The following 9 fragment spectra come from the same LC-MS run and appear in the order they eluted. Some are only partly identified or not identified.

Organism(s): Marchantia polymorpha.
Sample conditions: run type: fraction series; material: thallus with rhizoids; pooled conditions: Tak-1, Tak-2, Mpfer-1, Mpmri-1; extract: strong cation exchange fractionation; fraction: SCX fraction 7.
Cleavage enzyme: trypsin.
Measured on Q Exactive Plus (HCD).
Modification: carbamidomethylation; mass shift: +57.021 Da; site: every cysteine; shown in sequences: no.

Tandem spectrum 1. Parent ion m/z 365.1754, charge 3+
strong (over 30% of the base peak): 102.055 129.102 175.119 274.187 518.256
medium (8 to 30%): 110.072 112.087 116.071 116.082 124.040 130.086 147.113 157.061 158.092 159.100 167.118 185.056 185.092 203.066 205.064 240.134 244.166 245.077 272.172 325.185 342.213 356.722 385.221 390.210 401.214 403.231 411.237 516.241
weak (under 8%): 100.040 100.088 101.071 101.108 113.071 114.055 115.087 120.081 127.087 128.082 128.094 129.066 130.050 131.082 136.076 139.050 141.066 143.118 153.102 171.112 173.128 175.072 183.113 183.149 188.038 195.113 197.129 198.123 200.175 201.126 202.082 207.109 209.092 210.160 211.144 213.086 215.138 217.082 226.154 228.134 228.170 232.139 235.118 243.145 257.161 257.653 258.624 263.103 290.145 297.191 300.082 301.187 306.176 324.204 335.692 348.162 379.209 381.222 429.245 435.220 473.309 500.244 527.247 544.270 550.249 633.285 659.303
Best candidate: no peptide assigned

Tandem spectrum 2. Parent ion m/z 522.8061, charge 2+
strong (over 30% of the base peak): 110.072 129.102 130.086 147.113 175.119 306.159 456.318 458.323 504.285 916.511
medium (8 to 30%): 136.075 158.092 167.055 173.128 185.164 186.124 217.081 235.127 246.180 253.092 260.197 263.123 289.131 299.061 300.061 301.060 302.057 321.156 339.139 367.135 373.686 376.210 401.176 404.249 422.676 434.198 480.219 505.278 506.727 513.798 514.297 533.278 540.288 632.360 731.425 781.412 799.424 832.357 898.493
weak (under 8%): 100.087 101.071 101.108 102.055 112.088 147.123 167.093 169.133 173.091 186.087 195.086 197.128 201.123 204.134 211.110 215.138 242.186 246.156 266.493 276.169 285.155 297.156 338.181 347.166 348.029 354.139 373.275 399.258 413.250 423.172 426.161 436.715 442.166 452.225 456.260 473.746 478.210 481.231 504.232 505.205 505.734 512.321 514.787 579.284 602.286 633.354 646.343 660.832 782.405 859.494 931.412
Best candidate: unknown

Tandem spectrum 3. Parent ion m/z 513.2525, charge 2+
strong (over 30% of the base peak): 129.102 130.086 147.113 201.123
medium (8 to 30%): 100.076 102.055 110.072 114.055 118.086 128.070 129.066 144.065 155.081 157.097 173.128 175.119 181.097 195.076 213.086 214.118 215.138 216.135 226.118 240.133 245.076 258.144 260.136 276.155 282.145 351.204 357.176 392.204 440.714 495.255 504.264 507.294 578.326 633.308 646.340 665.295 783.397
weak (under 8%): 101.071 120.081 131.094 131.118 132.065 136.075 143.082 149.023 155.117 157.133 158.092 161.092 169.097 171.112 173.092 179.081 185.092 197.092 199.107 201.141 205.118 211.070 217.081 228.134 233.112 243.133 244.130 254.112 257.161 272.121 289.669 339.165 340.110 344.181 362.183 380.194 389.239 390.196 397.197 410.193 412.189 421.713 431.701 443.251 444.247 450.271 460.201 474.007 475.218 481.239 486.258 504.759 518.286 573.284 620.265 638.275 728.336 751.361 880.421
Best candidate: no peptide assigned
Part of the spectrum fits: EIHEEIQK (2+, m/z 513.27): 147.11 -> y1; 243.13 -> b2; 380.19 -> b3; 638.28 -> b5; 646.34 -> y5; 751.36 -> b6; 783.40 -> y6

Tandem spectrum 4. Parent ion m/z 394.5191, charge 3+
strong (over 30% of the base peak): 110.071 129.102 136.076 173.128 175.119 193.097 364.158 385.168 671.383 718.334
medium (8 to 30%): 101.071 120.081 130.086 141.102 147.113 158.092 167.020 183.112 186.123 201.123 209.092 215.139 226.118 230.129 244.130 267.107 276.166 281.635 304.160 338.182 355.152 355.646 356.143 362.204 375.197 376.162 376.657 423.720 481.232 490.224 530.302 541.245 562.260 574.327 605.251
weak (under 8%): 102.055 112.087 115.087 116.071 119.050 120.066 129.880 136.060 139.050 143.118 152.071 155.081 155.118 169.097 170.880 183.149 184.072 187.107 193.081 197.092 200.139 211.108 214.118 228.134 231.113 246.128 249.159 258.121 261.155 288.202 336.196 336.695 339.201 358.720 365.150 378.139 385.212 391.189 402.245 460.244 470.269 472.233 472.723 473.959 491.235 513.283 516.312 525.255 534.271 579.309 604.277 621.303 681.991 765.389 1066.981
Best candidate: GYDKIDDAER
Conf.: secure
Theoretical neutral mass: 1180.5360 Da | Precursor mass error: -0.5 ppm | Bond coverage: 8 of 9
Peak identities: 102.06 -> immonium E; 112.09 -> immonium R-NH3; 136.08 -> immonium Y; 158.09 -> y1-NH3; 175.12 -> y1; 193.10 -> a2; 304.16 -> y2; 375.20 -> y3; 423.72 -> y7++; 472.72 -> y8-NH3++; 481.23 -> y8++; 490.22 -> y4; 605.25 -> y5; 718.33 -> y6

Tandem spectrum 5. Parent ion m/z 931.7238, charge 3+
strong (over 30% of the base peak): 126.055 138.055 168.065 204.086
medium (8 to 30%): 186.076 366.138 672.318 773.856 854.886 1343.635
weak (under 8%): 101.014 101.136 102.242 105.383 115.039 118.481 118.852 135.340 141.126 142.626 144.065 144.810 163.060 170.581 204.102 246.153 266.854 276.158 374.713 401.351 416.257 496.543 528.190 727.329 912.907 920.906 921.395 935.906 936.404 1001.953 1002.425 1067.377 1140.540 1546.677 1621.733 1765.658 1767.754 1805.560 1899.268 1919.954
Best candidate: no peptide assigned

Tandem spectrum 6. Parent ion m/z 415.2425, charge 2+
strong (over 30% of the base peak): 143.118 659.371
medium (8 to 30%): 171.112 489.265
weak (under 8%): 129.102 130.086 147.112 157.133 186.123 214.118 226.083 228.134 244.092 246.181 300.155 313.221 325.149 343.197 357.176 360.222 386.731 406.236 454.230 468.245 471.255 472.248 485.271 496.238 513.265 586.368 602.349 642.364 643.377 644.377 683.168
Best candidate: GLGLENVK
Conf.: secure
Theoretical neutral mass: 828.4705 Da | Precursor mass error: -0.1 ppm | Bond coverage: 7 of 7
Peak identities: 129.10 -> y1-H2O; 130.09 -> y1-NH3; 143.12 -> a2; 147.11 -> y1; 171.11 -> b2; 186.12 -> int NV-CO; 214.12 -> int NV; 226.08 -> int EN-H2O; 228.13 -> b3; 244.09 -> int EN; 246.18 -> y2; 300.16 -> int GLE; 343.20 -> y3-NH3; 357.18 -> int LEN; 360.22 -> y3; 386.73 -> y7++; 406.24 -> precursor-H2O++; 471.26 -> y4-H2O; 489.27 -> y4; 602.35 -> y5; 659.37 -> y6

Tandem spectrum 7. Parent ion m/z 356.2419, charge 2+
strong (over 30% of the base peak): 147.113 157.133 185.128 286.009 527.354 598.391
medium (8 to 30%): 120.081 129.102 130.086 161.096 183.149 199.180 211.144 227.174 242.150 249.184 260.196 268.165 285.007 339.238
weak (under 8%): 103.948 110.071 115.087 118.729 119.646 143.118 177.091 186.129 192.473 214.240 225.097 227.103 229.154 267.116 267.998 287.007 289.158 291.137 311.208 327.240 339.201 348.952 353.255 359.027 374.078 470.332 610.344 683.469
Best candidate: LAGIPLK
Conf.: favoured
Peak identities: 129.10 -> y1-H2O; 130.09 -> y1-NH3; 147.11 -> y1; 157.13 -> a2; 183.15 -> int IP-CO; 185.13 -> b2; 186.13 -> b2 13C; 211.14 -> int IP; 242.15 -> b3; 260.20 -> y2; 268.17 -> int GIP; 339.20 -> int AGIP; 339.24 -> y3-H2O; 470.33 -> y4; 527.35 -> y5; 598.39 -> y6

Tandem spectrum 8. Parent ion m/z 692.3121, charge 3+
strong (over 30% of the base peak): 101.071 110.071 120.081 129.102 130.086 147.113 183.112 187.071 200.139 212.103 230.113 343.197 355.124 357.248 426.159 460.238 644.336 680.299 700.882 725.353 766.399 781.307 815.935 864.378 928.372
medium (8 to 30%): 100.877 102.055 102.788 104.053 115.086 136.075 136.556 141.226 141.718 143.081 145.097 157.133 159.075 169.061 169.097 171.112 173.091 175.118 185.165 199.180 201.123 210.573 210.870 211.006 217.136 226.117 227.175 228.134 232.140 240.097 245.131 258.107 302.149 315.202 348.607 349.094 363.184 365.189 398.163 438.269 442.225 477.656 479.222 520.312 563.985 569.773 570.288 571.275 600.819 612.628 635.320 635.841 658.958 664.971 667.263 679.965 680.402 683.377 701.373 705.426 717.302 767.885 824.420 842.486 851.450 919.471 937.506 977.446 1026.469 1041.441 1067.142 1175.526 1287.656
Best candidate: unidentified

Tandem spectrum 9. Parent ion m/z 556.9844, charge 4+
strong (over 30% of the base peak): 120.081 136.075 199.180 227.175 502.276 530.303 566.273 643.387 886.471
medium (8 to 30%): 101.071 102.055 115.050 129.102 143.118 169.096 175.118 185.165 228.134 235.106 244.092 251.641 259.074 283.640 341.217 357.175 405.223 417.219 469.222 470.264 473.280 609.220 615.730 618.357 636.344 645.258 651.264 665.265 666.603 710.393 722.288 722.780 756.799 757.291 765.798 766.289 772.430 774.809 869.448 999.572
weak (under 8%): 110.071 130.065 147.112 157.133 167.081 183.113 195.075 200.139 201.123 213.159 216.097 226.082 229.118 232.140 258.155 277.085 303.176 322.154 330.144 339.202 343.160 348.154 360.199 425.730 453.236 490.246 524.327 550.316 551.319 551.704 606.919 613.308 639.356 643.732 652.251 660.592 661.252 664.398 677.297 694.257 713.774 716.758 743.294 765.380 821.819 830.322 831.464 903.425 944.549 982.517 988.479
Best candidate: none found
Part of the spectrum fits: LLNELLNQR (2+, m/z 556.82): 175.12 -> y1; 227.18 -> b2; 303.18 -> y2; 341.22 -> b3; 417.22 -> y3; 470.26 -> b4; 530.30 -> y4; 643.39 -> y5; 772.43 -> y6; 886.47 -> y7